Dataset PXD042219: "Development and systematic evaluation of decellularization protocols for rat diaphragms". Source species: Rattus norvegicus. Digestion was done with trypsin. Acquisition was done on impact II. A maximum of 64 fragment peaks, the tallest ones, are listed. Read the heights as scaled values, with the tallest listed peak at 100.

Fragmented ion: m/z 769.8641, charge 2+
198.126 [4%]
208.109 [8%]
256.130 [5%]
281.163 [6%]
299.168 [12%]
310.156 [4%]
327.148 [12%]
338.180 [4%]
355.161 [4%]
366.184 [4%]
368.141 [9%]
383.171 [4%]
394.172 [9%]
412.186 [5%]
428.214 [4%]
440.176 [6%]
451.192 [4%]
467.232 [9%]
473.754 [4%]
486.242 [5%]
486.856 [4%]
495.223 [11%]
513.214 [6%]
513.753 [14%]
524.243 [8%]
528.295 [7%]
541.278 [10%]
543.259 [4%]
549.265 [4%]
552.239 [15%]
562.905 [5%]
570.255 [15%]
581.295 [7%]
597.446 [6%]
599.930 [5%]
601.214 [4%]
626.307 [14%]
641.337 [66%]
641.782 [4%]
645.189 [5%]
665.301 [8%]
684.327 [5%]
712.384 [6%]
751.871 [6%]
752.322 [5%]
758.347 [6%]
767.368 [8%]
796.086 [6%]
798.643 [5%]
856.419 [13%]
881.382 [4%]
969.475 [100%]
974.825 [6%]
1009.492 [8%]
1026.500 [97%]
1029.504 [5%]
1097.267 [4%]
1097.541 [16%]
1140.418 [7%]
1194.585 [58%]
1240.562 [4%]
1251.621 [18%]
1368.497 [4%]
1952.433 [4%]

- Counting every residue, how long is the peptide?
  It contains 18 residues.

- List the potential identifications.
  GETGPAGP(+15.99)SGAP(+15.99)GPAGAR [probable]

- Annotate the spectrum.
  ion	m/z
y6	528.295
y7	641.337
y8	712.384
y10	856.419
y11	969.475
y12	1026.500
y12 2+	513.753
y13	1097.541
y13 2+	549.265
y14	1194.585
y15	1251.621
y15 2+	626.307
b7	570.255
b6-H2O	495.223
b7-H2O	552.239
b8-H2O	665.301
b9-H2O	752.322
TGP internal	256.130